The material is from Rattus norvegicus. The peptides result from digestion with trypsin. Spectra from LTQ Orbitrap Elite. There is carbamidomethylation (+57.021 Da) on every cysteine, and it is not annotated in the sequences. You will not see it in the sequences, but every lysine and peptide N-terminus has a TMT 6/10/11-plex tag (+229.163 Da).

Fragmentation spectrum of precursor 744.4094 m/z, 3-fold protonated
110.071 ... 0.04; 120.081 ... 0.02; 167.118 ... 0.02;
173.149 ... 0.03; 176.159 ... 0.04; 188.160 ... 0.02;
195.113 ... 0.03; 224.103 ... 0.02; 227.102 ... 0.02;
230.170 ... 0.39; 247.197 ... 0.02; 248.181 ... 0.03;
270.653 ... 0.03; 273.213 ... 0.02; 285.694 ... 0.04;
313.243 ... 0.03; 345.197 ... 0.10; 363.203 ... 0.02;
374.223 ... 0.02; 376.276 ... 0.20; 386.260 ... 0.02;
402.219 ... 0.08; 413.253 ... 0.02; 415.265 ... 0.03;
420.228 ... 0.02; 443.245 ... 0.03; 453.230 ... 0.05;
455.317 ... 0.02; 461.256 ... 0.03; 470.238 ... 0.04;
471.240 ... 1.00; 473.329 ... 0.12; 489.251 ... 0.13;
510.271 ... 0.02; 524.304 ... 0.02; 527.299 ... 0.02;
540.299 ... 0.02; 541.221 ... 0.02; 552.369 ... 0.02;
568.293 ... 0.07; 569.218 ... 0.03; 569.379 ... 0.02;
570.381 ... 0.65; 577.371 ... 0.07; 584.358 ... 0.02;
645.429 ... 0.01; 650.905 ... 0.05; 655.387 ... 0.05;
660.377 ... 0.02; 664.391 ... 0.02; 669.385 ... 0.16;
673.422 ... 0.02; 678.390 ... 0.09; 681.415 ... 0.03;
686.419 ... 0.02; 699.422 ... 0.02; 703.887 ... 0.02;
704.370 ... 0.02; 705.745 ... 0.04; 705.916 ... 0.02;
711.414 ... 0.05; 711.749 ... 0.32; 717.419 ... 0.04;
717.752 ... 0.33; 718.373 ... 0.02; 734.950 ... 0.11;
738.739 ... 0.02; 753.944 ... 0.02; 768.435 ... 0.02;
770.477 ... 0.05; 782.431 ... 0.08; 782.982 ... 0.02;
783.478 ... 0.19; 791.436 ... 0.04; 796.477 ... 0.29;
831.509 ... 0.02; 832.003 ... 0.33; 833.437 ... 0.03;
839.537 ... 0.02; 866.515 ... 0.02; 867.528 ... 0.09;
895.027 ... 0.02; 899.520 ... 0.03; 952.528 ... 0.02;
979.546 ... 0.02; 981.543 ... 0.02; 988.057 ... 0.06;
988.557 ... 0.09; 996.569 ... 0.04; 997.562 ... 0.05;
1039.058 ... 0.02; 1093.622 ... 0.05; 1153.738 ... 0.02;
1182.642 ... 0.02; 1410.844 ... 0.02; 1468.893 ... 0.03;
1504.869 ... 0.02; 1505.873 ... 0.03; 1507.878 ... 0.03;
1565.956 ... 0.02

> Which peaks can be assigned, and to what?
y1 = 376.28, y2 = 473.33, y3 = 570.38, y3++ = 285.69, y4 = 699.42, y5 = 796.48, y6 = 1153.74, y6++ = 577.37, y7++ = 650.91, y8++ = 686.42, y9 = 1468.89, y9++ = 734.95, y10 = 1565.96, y10++ = 783.48, y11++ = 832.00, b1 = 345.20, b2 = 402.22, b3 = 569.22, b9++ = 718.37, y2-H2O = 455.32, y3-H2O = 552.37, y4-H2O = 681.42, y12-H3PO4++ = 866.52, y13-H3PO4++ = 895.03, b3-H3PO4 = 471.24, b4-H3PO4 = 568.29, b7-H3PO4 = 833.44, b9-H3PO4++ = 669.39, b11-H3PO4++ = 782.43, a2 = 374.22, a3 = 541.22, precursor-H3PO4+++ = 711.75, precursor-NH3+++ = 738.74, internal PP-CO = 167.12, internal PP = 195.11, internal PE = 227.10, internal PPPA = 363.20, internal PPPAF = 510.27, internal KPE = 584.36, internal PAFK = 673.42, internal PPAFK = 770.48, internal PPPAFK = 867.53, internal PAFKPE = 899.52, F immonium = 120.08, tag ion = 230.17

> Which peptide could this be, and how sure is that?
DGS[Phospho]PPPAFKPEPPK
How sure: high

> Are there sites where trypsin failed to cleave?
Count: 0.